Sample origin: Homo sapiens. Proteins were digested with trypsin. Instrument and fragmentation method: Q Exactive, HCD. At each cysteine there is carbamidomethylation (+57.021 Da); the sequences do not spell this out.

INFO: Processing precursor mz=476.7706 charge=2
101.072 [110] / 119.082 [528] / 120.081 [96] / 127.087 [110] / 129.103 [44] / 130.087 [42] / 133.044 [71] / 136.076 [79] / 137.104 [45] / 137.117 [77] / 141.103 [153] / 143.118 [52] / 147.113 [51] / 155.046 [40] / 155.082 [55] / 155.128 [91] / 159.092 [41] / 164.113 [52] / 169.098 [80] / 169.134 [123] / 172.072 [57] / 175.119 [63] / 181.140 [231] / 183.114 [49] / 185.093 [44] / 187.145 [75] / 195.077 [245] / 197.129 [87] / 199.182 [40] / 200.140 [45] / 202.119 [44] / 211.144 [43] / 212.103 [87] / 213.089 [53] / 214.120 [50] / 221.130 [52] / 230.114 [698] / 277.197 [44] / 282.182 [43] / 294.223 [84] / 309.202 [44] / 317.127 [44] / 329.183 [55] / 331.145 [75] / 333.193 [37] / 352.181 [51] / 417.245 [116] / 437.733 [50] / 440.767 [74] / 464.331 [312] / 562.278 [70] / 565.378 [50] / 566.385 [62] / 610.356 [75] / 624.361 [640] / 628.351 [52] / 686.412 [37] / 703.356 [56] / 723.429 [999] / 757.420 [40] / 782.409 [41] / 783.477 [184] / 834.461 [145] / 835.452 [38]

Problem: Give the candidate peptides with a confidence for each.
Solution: TQVCGILR(+6)
Probability: 99%

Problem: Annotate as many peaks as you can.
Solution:
181.140 y1
294.223 y2
464.331 y4
624.361 y5
723.429 y6
230.114 b2
329.183 b3
164.113 y1-NH3
277.197 y2-NH3
834.461 y7-NH3
212.103 b2-H2O
213.089 b2-NH3
202.119 a2
317.127 int VCG
331.145 int CGI
101.072 immonium Q
133.044 immonium C(cam)